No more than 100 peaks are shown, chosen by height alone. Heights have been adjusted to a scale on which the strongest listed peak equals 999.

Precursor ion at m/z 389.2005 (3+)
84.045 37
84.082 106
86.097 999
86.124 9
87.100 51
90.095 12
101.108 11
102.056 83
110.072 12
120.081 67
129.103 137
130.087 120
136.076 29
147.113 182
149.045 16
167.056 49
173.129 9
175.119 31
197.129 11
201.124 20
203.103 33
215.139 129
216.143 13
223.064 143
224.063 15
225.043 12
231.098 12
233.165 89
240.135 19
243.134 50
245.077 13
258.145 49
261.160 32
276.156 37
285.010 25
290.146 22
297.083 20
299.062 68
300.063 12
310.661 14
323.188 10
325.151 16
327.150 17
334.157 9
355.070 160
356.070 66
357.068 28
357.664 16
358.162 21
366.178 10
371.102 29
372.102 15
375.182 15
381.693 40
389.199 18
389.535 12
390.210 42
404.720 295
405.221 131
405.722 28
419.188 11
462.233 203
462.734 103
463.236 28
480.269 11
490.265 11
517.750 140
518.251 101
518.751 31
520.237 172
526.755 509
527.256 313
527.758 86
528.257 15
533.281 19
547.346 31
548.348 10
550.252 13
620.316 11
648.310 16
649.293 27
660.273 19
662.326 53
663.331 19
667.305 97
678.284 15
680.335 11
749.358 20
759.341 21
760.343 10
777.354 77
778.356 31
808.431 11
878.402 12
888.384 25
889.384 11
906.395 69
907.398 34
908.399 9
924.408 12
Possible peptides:
#1 IEDYRNVEK - 98%
Chemical formula: C50H80N14O18
Monoisotopic mass: 1164.5775 Da
Error: +1.9 ppm
Explained intensity: 67%
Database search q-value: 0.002
From protein: T-complex protein 1 subunit theta (CCT8, Q7K3J0)
Position in protein: 151-159
Observed mass: 1164.580 Da
Stretches of unproven order: R5-V7
Marked peaks:
- 84.05: immonium E-18
- 84.08: immonium K-17
- 86.10: immonium L/I
- 87.10: immonium L/I+i
- 101.11: immonium K
- 102.06: immonium E
- 129.10: y1-18
- 130.09: y1-17
- 136.08: immonium Y
- 147.11: y1
- 215.14: a2
- 216.14: a2+i
- 243.13: b2
- 245.08: int(ED)
- 258.15: y2-18
- 276.16: y2
- 323.19: y5^2
- 358.16: b3
- 389.20: precursor^3
- 389.54: precursor^3+i
- 404.72: y6^2
- 405.22: y6^2+i
- 405.72: y6^2+2i
- 462.23: y7^2
- 462.73: y7^2+i
- 463.24: y7^2+2i
- 517.75: y8-18^2
- 518.25: y8-18^2+i
- 518.75: y8-18^2+2i
- 526.76: y8^2
- 527.26: y8^2+i
- 527.76: y8^2+2i
- 528.26: y8^2+3i
- 533.28: int(YRNV)
- 808.43: y6

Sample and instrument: The sample under study is from Drosophila melanogaster. Sample conditions: strain: S2R+; material: cells; silac mix: Hakai knockdown (heavy) vs lacZ control knockdown (light), forward. The peptides result from digestion with trypsin. The measurements used Q Exactive Plus as the mass spectrometer and HCD for fragmentation.